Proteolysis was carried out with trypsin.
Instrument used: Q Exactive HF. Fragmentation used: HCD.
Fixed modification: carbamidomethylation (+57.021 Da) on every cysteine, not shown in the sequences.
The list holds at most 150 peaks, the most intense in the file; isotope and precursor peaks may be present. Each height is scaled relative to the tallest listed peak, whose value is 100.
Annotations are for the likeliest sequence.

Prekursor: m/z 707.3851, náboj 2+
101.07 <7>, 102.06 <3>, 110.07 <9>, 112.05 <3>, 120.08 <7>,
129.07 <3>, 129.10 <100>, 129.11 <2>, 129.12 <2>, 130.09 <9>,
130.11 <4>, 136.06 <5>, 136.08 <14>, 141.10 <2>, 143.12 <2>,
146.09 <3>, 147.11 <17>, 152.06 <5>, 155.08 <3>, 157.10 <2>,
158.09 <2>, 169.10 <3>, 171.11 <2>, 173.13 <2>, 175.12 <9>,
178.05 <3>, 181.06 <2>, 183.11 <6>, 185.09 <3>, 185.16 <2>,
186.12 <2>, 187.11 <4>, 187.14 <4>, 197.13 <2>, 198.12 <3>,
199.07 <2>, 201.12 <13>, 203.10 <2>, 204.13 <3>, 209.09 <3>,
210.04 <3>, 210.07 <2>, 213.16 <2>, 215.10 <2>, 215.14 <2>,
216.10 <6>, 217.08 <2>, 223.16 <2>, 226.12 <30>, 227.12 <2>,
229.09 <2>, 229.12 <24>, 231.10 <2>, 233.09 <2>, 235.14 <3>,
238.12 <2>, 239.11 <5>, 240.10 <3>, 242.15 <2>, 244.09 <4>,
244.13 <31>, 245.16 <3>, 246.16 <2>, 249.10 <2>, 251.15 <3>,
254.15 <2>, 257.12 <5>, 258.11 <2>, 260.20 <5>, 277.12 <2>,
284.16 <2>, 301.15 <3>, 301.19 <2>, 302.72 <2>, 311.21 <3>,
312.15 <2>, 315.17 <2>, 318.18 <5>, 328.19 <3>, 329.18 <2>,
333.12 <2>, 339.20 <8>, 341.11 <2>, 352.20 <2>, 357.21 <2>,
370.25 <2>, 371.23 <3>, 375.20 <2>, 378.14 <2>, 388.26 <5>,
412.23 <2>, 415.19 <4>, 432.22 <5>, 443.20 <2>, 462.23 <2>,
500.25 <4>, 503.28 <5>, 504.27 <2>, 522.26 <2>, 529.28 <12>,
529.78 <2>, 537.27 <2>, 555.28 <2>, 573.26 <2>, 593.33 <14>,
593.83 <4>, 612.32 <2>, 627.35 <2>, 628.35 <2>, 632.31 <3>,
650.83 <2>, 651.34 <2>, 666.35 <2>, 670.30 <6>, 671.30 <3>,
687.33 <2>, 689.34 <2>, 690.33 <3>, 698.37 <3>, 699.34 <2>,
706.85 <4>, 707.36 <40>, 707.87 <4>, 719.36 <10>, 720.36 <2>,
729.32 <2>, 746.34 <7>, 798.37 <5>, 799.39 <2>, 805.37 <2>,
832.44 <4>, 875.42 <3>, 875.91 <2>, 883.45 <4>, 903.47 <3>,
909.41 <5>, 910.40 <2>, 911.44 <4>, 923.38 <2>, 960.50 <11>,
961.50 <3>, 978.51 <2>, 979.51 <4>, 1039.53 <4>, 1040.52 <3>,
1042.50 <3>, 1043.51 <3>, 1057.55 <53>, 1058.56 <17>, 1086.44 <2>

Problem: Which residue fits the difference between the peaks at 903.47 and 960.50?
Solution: The residue mass of glycine (G) is 57.02, which matches the gap of 57.03.

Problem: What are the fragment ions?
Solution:
y1 +K: 147.11
y2 +L: 260.20
y3 +Q: 388.26
y6 +SED: 719.36
y7 +L: 832.44
y8 +A: 903.47
y9 +G: 960.50
y10 +P: 1057.55
y10^2: 529.28
y11^2 +K: 593.33
y12^2 +D: 650.83
b2 +ID: 229.12
b3 +K: 357.21
y1-H2O: 129.10
y1-NH3: 130.09
y3-H2O: 370.25
y3-NH3: 371.23
y10-H2O: 1039.53
y10-NH3: 1040.52
b3-H2O: 339.20
a2: 201.12
p-H2O^2: 698.37
internal-PGA: 226.12
internal-GAL: 242.15
internal-GALS: 329.18
immonium Q: 101.07
immonium E: 102.06
internal-PGA 13C: 227.12
y10^2 13C: 529.78
y11^2 13C: 593.83
y12^2 13C: 651.34
y6 13C: 720.36
y9 13C: 961.50
y10 13C: 1058.56

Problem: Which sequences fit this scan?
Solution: IDKPGALSEDQLK
Match probability: 99%
Could also be: n/a

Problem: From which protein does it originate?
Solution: Small COPII coat GTPase SAR1 (sar-1, Q23445, Caenorhabditis elegans), residues 132 to 144.

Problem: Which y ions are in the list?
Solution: y1, y2, y3, y6, y7, y8, y9, y10, y11 and y12.

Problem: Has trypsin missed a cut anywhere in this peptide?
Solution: Zero missed sites.